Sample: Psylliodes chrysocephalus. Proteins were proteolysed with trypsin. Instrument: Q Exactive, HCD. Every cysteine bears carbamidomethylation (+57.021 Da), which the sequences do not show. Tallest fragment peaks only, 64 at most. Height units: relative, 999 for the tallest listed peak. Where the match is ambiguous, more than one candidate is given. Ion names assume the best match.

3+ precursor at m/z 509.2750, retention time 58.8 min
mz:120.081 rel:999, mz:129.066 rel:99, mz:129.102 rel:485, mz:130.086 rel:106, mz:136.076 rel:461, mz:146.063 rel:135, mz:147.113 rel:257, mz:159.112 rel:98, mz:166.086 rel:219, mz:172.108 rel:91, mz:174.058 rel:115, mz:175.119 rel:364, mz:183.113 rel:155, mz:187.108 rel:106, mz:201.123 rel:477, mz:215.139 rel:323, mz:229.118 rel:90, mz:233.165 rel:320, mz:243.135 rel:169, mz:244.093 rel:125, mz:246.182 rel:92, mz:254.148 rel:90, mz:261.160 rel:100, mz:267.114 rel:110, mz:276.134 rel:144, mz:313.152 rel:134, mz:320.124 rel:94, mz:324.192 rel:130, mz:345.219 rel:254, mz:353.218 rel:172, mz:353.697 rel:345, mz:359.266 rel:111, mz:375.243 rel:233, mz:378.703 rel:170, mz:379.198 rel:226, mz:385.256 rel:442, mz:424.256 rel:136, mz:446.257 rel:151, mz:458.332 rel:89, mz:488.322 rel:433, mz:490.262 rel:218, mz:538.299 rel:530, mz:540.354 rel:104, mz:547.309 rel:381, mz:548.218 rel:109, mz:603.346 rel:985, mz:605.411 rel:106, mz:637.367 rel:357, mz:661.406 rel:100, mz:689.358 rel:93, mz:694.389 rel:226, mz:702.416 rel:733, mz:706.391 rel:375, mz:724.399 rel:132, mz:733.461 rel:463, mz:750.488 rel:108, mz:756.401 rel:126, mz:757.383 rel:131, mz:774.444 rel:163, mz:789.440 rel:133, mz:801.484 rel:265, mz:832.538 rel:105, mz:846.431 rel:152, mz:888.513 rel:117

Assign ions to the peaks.
120.08 Imm-F
129.10 y(1)-H2O+
130.09 y(1)-NH3+
136.08 Imm-Y
147.11 y(1)+
246.18 y(2)+
267.11 a(2)+
359.27 y(3)+
458.33 y(4)+
548.22 b(5)-H2O+
605.41 y(5)+
733.46 y(7)+
832.54 y(8)+

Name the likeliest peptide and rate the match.
#1 MYSPSQVGAFVLVK (high)

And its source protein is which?
Heat shock 70 kDa protein cognate 5 (PSYICH_LOCUS1423, A0A9P0G7L8), residues 166 to 179.